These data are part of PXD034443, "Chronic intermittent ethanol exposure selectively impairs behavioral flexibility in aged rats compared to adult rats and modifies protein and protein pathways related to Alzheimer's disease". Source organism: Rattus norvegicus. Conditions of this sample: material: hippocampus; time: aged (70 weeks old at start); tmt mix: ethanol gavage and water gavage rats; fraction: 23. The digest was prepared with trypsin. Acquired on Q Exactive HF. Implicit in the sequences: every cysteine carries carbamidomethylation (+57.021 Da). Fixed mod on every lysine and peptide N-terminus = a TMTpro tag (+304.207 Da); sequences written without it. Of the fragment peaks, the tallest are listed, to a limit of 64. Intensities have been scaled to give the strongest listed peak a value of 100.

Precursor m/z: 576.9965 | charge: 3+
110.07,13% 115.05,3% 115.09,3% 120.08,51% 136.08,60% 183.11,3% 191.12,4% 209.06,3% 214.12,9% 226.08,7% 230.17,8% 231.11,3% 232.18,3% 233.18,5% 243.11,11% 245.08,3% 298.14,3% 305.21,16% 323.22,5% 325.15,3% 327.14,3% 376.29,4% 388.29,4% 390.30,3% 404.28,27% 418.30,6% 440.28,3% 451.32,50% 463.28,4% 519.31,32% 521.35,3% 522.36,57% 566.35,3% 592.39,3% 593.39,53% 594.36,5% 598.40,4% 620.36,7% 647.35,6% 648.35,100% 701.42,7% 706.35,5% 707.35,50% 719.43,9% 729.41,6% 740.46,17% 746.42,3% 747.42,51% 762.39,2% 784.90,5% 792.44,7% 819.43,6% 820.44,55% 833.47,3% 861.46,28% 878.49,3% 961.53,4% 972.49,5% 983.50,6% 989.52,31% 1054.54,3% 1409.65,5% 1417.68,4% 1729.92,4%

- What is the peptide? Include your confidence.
  VN[+0.9840]EVNQFAAK (99%)

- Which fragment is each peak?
  120.08 imm. F, 214.12 int VN, 243.11 int NQ, 245.08 int N[+0.9840]E, 305.21 whole tag, 376.29 a1, 404.28 b1, 451.32 y1, 519.31 b2, 522.36 y2, 593.39 y3, 620.36 a3, 648.35 b3, 719.43 a4, 729.41 b4-H2O, 740.46 y4, 747.42 b4, 833.47 a5, 861.46 b5, 961.53 a6, 972.49 b6-NH3, 989.52 b6

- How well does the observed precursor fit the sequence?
  The calculated value is m/z 576.9974, and the resulting error is -1.5 ppm.

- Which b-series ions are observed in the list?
  b1, b2, b3, b4, b5 and b6.

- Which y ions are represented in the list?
  y1, y2, y3 and y4.

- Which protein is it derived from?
  Spectrin alpha chain, non-erythrocytic 1 (Sptan1, P16086), residues 205 to 214 (not unique: other genes encoding it, 2).